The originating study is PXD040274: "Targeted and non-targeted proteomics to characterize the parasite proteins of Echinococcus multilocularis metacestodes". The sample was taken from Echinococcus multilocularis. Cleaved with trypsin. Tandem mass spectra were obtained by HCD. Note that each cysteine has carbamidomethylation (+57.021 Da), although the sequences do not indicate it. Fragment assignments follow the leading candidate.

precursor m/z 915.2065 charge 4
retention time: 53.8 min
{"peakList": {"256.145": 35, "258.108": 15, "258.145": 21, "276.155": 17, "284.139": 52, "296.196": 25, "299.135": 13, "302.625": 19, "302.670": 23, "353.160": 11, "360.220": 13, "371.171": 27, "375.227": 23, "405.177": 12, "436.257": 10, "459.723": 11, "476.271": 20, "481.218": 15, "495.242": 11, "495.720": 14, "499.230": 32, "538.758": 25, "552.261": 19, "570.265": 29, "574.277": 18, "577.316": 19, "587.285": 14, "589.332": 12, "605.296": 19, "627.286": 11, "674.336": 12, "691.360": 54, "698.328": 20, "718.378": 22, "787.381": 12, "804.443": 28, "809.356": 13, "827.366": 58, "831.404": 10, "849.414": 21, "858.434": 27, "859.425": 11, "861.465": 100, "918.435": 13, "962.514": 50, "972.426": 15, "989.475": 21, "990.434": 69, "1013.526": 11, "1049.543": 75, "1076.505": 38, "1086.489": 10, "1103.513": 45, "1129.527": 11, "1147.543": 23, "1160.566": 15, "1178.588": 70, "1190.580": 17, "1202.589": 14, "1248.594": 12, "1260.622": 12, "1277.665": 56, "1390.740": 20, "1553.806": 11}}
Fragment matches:
| m/z | ion |
|---|---|
| 256.15 | PW-CO internal |
| 258.11 | QE internal |
| 258.15 | y2-H2O+ |
| 276.16 | y2+ |
| 284.14 | PW internal |
| 296.20 | b3-H2O+ |
| 353.16 | PWS-H2O internal |
| 371.17 | PWS internal |
| 375.23 | y3+ |
| 405.18 | FQE internal |
| 476.27 | y4+ |
| 499.23 | PWSQ internal |
| 570.27 | PWSQA internal |
| 577.32 | y5+ |
| 589.33 | b5+ |
| 627.29 | PWSQAG internal |
| 674.34 | y6-NH3+ |
| 691.36 | y6+ |
| 718.38 | b6+ |
| 804.44 | y7+ |
| 831.40 | b7-H2O+ |
| 849.41 | b7+ |
| 861.47 | y8+ |
| 918.44 | b8-H2O+ |
| 962.51 | y9+ |
| 989.48 | b9-H2O+ |
| 1049.54 | y10+ |
| 1076.51 | b10-H2O+ |
| 1147.54 | b11-H2O+ |
| 1160.57 | y11-H2O+ |
| 1178.59 | y11+ |
| 1190.58 | y22++ |
| 1260.62 | b12-H2O+ |
| 1277.67 | y12+ |
| 1390.74 | y13+ |
| 1553.81 | y14+ |
Sequence: ITVFQEMSASAIPWSQAGAEYIVESTGINTTVEK
Probability: 0.99
PTMs: none | Elemental formula: C162H253N39O55S | Precursor mass error: +1.3 ppm | Matched intensity: 65% | Bond coverage: 17 of 33 | Stretches of unproven order: I1-Q5, S8-I12, P13-E20, E33-K34